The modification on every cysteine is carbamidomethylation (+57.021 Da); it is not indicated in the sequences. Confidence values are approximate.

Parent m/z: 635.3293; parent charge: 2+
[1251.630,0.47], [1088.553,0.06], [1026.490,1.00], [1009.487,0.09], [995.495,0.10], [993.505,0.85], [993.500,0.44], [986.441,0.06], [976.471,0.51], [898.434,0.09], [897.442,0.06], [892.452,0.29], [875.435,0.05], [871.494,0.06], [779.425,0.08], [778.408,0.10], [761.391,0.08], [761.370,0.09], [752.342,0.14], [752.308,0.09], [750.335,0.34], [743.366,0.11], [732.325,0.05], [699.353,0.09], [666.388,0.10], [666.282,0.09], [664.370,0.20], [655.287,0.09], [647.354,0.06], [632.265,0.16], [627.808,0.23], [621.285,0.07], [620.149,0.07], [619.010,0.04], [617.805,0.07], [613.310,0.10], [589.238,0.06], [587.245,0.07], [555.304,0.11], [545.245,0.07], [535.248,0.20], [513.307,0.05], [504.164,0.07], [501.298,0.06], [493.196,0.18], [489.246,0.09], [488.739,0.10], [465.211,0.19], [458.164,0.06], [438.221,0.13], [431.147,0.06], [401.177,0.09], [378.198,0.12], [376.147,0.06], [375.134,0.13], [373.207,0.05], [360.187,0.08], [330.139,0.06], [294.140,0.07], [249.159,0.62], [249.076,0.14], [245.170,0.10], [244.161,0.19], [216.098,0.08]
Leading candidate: YITNNYKEPK
Confidence in the match: 99%
Other contenders: n/a
Modified residues: none; Molecular formula: C58H88N14O18; Calculated monoisotopic mass: 1268.6401 Da; Share of listed intensity explained: 43%; Bonds covered: 7 of 9; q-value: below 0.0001; Protein: SusD family protein (SAMN05444388_11092, A0A1M5SQE6); Species: Flavobacterium johnsoniae; Stretches of unproven order: Y1-I2, P9-K10
Labelled peaks:
373.207  y3
501.298  y4
664.370  y5
778.408  y6
892.452  y7
993.500  y8
378.198  b3
897.442  b7
1026.490  b8
761.391  y6-17
875.435  y7-17
438.221  y7-17^2+
976.471  y8-17
488.739  y8-17^2+
360.187  b3-18
249.159  a2
216.098  int. TN
330.139  int. TNN
535.248  int. NYKE

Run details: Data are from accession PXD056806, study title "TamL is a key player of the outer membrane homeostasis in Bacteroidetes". The biological material was derived from Flavobacterium johnsoniae. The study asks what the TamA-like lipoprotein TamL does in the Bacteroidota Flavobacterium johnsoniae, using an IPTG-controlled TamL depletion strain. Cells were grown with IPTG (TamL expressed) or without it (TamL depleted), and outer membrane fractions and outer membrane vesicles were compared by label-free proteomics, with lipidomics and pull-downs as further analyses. Conditions of this sample: medium: CYE medium. Digested with trypsin. Spectrometer: timsTOF Pro.